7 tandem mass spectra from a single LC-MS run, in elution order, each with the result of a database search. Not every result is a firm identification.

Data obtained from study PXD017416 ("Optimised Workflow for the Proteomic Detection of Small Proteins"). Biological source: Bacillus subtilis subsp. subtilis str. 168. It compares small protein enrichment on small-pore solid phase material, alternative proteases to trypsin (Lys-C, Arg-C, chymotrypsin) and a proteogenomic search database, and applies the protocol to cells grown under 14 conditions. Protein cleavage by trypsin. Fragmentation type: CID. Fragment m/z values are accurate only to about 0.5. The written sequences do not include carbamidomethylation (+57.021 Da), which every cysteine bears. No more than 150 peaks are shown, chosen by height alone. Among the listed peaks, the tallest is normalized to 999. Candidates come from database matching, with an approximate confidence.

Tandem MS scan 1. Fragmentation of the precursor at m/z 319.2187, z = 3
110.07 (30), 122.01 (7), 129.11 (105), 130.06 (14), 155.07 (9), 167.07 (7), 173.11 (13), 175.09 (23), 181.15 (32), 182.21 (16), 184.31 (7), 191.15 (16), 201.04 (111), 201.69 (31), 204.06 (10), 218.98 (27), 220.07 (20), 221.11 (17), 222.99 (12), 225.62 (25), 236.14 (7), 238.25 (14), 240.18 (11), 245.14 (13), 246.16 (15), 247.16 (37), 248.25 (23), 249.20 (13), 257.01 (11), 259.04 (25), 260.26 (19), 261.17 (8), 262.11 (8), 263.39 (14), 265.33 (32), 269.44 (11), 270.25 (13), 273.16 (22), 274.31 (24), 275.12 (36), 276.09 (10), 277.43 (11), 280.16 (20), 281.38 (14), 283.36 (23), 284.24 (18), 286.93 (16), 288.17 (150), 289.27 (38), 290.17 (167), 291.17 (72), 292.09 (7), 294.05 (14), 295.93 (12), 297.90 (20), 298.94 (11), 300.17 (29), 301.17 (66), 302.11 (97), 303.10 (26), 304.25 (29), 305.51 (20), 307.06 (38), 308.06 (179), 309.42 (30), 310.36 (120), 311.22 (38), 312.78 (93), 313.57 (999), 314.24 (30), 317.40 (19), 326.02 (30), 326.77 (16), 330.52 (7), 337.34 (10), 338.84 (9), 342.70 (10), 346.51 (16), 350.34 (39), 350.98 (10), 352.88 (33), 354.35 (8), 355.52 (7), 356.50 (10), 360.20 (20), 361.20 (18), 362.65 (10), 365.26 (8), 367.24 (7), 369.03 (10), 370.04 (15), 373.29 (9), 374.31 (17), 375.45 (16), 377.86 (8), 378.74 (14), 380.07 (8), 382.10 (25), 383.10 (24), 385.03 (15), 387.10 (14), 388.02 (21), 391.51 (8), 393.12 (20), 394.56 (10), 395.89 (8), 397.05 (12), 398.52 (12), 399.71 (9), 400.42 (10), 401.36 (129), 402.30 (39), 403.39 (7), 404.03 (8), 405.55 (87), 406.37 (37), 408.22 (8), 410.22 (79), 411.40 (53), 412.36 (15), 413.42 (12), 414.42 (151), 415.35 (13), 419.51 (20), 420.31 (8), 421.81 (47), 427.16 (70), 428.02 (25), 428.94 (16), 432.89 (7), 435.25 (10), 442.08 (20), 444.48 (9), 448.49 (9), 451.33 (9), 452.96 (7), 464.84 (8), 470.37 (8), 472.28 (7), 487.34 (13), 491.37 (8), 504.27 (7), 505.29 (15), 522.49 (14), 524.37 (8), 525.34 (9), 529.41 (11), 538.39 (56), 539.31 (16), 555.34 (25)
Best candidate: KQGIKILR (fairly high, 85%)
Organism: Bacillus subtilis
Residues whose order the peaks leave open: none
Assignments: 129.11 (b2^2), 175.09 (y1), 201.04 (y3^2), 288.17 (y2), 313.57 (precursor-H2O^3), 314.24 (b3), 401.36 (y3), 402.30 (y3+i), 414.42 (y7^2), 427.16 (b4), 428.02 (b4+i), 555.34 (b5)

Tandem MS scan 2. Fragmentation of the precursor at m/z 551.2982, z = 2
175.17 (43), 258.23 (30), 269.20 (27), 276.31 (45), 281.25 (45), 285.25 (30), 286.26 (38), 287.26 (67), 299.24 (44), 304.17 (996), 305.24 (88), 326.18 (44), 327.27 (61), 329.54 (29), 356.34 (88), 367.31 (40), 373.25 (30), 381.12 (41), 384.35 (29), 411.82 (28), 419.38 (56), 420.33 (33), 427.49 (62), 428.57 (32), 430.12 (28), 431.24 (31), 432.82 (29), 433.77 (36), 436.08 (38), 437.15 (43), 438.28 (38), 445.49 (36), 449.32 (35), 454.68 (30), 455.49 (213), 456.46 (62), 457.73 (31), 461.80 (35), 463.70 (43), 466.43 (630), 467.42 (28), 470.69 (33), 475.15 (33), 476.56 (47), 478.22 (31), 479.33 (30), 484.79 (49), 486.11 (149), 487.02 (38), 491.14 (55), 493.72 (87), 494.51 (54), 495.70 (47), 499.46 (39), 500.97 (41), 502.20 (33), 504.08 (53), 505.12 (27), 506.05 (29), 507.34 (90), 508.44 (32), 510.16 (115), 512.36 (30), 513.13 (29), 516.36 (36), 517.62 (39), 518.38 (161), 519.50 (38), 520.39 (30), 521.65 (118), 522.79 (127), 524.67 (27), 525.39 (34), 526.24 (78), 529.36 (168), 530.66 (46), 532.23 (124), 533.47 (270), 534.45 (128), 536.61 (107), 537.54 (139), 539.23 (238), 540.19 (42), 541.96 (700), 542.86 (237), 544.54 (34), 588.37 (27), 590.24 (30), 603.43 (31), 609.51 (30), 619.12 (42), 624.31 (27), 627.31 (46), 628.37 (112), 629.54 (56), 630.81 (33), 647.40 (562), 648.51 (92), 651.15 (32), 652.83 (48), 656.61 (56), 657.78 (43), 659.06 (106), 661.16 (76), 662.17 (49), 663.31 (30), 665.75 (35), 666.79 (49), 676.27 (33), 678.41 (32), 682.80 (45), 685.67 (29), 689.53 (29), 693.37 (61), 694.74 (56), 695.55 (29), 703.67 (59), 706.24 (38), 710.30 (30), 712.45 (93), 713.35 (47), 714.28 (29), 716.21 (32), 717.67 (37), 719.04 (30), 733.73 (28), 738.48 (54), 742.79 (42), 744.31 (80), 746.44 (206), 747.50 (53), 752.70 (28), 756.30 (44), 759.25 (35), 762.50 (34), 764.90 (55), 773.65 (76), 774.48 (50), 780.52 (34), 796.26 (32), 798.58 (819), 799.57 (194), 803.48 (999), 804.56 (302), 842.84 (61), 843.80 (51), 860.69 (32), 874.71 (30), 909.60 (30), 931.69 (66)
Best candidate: GLKGVVEDER (high, 98%)
Organism: Bacillus subtilis
Residues whose order the peaks leave open: V6-D8
Assignments: 175.17 (y1), 281.25 (b3-H2O), 299.24 (b3), 304.17 (y2), 356.34 (b4), 455.49 (b5 or b9-H2O^2), 466.43 (y8^2), 522.79 (y9^2), 541.96 (precursor-H2O^2), 647.40 (y5), 648.51 (y5+i), 746.44 (y6), 747.50 (y6+i), 780.52 (b8-H2O), 798.58 (b8), 799.57 (b8+i), 803.48 (y7), 804.56 (y7+i)

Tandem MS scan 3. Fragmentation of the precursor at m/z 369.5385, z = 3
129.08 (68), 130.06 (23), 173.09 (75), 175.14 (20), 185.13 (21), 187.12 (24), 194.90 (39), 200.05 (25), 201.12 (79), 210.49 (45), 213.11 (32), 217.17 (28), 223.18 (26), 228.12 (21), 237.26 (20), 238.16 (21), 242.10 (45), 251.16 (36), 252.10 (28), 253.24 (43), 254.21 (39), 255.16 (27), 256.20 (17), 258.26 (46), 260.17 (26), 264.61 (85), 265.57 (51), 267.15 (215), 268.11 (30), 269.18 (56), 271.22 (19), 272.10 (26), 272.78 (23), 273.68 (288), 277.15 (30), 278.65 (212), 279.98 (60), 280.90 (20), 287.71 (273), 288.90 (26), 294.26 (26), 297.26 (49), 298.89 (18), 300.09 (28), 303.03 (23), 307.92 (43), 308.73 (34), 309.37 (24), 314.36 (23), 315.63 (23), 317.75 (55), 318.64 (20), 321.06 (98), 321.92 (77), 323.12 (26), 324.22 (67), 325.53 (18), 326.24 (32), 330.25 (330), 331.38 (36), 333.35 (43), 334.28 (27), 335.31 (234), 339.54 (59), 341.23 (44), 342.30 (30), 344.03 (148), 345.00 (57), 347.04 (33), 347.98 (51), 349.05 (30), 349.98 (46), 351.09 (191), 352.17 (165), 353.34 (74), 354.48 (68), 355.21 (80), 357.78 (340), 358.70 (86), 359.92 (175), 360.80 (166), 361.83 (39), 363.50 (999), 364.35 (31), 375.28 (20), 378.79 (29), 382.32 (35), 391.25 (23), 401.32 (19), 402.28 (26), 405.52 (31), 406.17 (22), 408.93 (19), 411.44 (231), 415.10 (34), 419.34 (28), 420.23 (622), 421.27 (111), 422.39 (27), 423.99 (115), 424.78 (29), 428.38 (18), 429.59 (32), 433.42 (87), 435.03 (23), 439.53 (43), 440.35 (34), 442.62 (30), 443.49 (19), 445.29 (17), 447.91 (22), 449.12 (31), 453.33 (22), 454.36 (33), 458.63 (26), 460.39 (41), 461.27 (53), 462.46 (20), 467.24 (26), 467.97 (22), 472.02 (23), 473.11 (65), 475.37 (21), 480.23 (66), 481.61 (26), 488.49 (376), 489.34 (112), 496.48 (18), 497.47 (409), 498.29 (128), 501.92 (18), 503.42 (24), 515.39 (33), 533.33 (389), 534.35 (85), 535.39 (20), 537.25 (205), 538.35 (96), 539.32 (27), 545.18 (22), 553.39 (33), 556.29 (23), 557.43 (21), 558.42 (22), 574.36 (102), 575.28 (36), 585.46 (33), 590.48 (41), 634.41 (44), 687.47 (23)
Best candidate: IKCATLSWK (fairly high, 85%)
Organism: Bacillus subtilis
Residues whose order the peaks leave open: C3-A4, S7-K9
Assignments: 267.15 (y4^2), 278.65 (b5-H2O^2), 287.71 (b5^2), 335.31 (b6-H2O^2), 363.50 (precursor-H2O^3), 420.23 (y3), 421.27 (y3+i), 433.42 (y7^2), 497.47 (y8^2), 533.33 (y4), 534.35 (y4+i), 574.36 (b5), 575.28 (b5+i), 634.41 (y5)

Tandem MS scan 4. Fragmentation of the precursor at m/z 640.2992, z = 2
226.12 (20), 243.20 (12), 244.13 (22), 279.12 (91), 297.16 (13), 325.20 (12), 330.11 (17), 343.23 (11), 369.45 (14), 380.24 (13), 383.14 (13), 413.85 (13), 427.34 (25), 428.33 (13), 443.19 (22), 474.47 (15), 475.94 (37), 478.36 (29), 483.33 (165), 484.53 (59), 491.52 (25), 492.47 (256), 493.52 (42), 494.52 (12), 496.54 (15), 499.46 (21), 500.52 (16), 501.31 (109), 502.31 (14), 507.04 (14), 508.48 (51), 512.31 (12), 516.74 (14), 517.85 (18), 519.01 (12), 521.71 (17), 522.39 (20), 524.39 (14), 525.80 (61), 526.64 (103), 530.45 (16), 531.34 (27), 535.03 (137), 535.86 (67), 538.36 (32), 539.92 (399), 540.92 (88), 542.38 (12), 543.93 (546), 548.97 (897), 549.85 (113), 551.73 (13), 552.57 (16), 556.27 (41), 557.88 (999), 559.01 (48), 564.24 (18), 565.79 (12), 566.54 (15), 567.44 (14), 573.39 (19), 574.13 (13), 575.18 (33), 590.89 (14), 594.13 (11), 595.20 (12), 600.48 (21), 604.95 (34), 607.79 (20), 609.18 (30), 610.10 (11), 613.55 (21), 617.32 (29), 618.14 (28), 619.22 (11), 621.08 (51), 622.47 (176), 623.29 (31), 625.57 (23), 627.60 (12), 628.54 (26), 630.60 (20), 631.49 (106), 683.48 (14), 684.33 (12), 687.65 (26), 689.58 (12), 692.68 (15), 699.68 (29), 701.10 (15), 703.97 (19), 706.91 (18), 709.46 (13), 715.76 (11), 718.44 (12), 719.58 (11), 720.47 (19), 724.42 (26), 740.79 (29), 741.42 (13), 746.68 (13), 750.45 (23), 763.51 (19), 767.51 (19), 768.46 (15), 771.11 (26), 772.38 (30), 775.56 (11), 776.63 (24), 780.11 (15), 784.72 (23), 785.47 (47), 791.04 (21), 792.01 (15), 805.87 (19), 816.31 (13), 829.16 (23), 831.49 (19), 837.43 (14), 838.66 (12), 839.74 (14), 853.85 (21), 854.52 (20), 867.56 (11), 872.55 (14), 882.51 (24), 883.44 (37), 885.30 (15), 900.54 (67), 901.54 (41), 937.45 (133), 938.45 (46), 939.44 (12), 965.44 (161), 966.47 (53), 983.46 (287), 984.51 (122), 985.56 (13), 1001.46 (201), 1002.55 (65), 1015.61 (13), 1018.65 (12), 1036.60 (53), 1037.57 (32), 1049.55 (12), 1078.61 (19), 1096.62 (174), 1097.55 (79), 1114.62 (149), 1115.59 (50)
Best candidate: not identified

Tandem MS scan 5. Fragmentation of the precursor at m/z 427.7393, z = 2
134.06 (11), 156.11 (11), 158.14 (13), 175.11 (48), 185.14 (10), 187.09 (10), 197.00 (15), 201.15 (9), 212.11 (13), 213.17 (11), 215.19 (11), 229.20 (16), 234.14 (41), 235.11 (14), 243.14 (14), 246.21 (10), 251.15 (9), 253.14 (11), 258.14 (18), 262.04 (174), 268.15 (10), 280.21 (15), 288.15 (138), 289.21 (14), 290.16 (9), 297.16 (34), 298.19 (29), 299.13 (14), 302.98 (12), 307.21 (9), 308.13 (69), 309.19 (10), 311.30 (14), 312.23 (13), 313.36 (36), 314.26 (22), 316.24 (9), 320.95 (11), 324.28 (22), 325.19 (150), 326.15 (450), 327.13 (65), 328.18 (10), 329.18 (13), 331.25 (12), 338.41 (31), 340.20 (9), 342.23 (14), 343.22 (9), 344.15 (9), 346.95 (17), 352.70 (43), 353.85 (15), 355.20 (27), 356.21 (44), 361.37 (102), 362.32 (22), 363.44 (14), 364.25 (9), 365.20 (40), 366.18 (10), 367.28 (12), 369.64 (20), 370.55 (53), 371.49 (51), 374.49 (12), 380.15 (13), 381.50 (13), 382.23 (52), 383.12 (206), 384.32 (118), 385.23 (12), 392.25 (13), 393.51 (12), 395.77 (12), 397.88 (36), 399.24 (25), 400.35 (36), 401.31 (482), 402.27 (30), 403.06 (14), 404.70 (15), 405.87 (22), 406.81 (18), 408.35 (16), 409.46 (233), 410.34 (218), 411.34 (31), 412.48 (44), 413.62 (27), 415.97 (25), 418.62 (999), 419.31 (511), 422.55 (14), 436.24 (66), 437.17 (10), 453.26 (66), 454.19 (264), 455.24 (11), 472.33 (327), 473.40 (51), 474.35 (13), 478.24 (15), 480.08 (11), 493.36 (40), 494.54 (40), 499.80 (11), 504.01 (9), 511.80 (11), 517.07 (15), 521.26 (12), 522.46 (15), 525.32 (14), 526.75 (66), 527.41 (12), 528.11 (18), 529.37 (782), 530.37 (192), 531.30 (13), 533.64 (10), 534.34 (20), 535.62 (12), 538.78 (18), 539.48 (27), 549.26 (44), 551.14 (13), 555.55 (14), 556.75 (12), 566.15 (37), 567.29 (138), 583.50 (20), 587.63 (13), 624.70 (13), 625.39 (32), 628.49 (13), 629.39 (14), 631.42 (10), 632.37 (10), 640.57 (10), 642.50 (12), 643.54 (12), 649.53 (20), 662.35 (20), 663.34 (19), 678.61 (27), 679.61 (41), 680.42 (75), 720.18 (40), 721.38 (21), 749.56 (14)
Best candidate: NPNQLIR (fairly high, 85%)
Organism: Bacillus subtilis
Residues whose order the peaks leave open: N1-N3
Assignments: 175.11 (y1), 288.15 (y2), 308.13 (b3-H2O), 326.15 (b3), 401.31 (y3), 402.27 (y3+i), 418.62 (precursor-H2O^2), 436.24 (b4-H2O), 454.19 (b4), 455.24 (b4+i), 529.37 (y4), 530.37 (y4+i), 549.26 (b5-H2O), 567.29 (b5), 625.39 (y5-H2O), 680.42 (b6)

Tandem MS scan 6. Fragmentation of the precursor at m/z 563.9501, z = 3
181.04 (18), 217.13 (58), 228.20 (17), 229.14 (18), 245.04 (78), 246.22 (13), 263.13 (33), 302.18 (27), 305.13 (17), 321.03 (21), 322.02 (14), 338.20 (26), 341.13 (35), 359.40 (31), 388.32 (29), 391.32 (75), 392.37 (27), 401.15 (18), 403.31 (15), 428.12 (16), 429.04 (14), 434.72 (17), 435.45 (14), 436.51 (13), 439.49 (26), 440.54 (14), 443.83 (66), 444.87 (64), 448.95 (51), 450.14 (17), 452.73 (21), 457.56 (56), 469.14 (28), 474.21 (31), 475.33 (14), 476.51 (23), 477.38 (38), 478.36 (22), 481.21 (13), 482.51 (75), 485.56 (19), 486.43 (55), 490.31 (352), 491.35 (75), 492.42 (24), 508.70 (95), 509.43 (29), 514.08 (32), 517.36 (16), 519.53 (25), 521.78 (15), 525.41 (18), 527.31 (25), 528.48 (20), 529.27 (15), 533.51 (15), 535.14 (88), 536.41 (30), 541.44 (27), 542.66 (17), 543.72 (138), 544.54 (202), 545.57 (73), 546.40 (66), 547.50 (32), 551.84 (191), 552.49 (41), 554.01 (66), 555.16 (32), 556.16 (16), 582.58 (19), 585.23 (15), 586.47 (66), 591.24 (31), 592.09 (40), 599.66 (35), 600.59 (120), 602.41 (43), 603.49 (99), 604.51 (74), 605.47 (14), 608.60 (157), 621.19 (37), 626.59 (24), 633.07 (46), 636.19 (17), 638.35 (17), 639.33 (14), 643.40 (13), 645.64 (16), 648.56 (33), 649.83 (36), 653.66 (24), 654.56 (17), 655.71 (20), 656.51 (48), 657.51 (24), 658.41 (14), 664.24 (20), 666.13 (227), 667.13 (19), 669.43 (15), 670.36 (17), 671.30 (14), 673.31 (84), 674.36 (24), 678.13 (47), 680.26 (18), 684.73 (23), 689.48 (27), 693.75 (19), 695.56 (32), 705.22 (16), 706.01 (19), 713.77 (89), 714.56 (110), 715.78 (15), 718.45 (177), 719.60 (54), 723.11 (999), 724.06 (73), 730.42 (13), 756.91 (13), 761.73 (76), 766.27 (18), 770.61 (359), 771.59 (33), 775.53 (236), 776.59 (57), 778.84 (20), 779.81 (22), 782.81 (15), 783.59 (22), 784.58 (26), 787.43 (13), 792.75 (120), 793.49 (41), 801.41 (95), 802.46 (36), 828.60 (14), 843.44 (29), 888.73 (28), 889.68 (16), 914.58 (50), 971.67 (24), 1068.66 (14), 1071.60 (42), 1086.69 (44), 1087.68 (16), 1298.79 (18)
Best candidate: unidentified

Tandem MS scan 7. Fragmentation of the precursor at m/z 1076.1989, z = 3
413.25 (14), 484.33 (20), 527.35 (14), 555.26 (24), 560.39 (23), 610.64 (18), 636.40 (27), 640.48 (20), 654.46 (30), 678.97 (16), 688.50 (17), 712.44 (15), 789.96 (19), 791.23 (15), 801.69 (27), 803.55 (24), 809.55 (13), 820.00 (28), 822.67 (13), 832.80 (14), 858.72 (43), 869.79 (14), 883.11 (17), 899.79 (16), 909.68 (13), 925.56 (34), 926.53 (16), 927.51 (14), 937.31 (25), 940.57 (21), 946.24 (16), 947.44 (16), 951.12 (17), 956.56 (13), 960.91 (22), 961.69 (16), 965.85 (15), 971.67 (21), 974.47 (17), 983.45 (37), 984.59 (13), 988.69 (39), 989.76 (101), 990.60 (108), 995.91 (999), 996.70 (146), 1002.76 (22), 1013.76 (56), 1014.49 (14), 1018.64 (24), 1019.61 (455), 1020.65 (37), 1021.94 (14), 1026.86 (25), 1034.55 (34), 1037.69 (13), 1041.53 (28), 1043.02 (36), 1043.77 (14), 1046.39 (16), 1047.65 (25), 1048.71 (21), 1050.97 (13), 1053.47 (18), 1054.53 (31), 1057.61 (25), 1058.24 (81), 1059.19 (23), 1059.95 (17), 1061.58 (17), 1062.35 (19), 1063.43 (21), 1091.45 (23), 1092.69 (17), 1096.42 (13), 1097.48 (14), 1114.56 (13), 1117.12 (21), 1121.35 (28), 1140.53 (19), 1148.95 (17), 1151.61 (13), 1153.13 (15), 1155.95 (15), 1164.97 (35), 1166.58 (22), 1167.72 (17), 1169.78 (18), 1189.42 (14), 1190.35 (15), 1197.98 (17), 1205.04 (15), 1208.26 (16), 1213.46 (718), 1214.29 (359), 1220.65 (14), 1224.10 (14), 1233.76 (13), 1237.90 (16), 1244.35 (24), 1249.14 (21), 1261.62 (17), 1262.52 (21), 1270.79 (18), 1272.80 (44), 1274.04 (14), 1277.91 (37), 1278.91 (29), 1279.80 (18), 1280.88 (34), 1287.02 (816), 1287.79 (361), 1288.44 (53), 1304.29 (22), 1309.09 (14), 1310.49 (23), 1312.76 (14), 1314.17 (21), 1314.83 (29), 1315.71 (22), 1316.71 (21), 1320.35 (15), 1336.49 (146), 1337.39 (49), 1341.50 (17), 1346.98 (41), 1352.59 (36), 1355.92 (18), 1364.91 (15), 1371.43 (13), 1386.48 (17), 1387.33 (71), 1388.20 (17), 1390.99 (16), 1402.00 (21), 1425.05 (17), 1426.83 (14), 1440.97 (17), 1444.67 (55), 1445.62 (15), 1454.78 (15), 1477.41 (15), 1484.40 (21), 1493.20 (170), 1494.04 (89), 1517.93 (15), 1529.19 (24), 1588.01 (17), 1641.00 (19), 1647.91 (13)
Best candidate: not identified